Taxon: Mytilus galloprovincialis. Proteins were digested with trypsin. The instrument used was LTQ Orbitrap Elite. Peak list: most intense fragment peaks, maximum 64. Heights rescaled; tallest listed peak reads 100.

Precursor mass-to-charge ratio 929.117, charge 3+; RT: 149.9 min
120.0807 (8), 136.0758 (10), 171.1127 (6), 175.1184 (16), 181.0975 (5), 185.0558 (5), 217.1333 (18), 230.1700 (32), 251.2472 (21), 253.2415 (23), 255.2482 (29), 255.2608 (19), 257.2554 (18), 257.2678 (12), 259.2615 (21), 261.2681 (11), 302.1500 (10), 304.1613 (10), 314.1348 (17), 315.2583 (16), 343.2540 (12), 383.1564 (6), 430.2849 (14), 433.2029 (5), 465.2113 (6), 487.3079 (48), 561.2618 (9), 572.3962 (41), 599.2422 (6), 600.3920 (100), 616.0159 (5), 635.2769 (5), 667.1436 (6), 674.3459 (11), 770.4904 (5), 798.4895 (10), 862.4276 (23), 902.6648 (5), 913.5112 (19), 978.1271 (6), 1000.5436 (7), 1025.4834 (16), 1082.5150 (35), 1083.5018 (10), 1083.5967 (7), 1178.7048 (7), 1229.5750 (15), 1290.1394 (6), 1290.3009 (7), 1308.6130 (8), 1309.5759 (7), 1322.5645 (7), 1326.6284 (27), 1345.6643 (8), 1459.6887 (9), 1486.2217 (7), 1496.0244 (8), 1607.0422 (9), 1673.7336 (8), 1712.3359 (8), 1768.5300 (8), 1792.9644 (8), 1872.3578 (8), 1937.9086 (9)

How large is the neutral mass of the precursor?
2784.329 Da, calculated as (m/z − 1.00728) × 3.

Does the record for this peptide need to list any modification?
Yes, this peptide carries a TMT 6/10/11-plex tag on the N-terminus.

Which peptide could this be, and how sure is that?
1. [TMT6plex]-ISGLPTDSTEDNPFGYSTLQEER (prob. 99%)

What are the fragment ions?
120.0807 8 imm F
136.0758 10 imm Y
171.1127 6 int GL
175.1184 16 y1
181.0975 5 ?
185.0558 5 ?
217.1333 18 ?
230.1700 32 cleaved tag
251.2472 21 ?
253.2415 23 ?
255.2482 29 ?
255.2608 19 ?
257.2554 18 ?
257.2678 12 ?
259.2615 21 ?
261.2681 11 ?
302.1500 10 int PFG
304.1613 10 y2
314.1348 17 int PTD
315.2583 16 a1
343.2540 12 b1
383.1564 6 ?
430.2849 14 b2
433.2029 5 y3
465.2113 6 int PFGY
487.3079 48 b3
561.2618 9 y4
572.3962 41 a4
599.2422 6 ?
600.3920 100 b4
616.0159 5 ?
635.2769 5 ?
667.1436 6 ?
674.3459 11 y5
770.4904 5 a6
798.4895 10 b6
862.4276 23 y7
902.6648 5 ?
913.5112 19 b7
978.1271 6 ?
1000.5436 7 b8
1025.4834 16 y8
1082.5150 35 y9
1083.5018 10 ?
1083.5967 7 b9-H2O
1178.7048 7 ?
1229.5750 15 y10
1290.1394 6 ?
1290.3009 7 ?
1308.6130 8 y11-H2O
1309.5759 7 ?
1322.5645 7 ?
1326.6284 27 y11
1345.6643 8 b11
1459.6887 9 b12
1486.2217 7 ?
1496.0244 8 ?
1607.0422 9 ?
1673.7336 8 ?
1712.3359 8 ?
1768.5300 8 ?
1792.9644 8 ?
1872.3578 8 ?
1937.9086 9 ?

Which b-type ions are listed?
b1, b2, b3, b4, b6, b7, b8, b11 and b12.

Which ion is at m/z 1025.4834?
m/z 1025.4834 is labelled y8, which refers to the last 8 residues (YSTLQEER), charge 1+.

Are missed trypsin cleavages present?
None.

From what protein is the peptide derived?
Uncharacterized protein (MGAL_10B059161, A0A8B6FT76), residues 72 to 94.